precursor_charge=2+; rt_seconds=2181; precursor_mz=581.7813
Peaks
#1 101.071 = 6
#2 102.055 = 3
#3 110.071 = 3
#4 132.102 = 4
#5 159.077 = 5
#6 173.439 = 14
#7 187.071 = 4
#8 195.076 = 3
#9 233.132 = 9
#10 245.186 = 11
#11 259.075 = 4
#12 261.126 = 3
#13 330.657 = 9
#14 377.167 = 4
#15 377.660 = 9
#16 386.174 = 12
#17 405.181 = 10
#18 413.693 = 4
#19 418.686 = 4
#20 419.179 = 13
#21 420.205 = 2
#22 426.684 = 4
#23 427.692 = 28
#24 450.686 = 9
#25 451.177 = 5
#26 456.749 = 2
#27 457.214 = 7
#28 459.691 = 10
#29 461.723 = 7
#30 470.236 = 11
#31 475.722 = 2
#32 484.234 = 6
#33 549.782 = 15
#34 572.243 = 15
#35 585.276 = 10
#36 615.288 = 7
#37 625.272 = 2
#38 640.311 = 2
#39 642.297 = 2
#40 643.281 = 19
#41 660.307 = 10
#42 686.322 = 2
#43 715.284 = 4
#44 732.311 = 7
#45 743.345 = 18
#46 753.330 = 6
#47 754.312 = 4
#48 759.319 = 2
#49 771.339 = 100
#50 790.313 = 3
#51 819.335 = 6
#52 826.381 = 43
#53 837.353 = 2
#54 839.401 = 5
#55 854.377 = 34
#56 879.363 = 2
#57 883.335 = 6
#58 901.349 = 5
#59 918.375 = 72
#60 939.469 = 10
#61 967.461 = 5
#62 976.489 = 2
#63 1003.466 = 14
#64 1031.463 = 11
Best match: GENRDAQM[+15.9949]LI
Est. probability: 99%
Formula: C46H79N15O18S
Theoretical neutral mass: 1161.5448 Da
Bond coverage: 7 of 9
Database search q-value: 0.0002
Taxon: Homo sapiens
Precursor neutral mass: 1161.548 Da
Order not fixed by the main ion series: G1-E2, N3-R4
Labelled peaks:
  101.071 immonium Q
  102.055 immonium E
  132.102 y1
  159.077 a2
  187.071 b2
  233.132 internal-M[+15.9949]L-CO
  245.186 y2
  261.126 internal-M[+15.9949]L
  377.167 b7-H2O^2
  377.660 b7-NH3^2
  386.174 b7^2
  450.686 b8-H2O^2
  451.177 b8-NH3^2
  457.214 b4
  459.691 b8^2
  549.782 precursor-CH4SO^2
  572.243 b5
  615.288 a6
  625.272 b6-H2O
  643.281 b6
  743.345 a7
  753.330 b7-H2O
  754.312 b7-NH3
  771.339 b7
  854.377 b8-CH4SO
  901.349 b8-NH3
  918.375 b8
  967.461 b9-CH4SO
  976.489 y8
  1003.466 a9
  1031.463 b9

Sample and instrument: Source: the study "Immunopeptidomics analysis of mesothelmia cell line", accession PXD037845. Derived from Homo sapiens. No enzymatic digestion preceded the measurement of these peptides. Recorded on Orbitrap Fusion.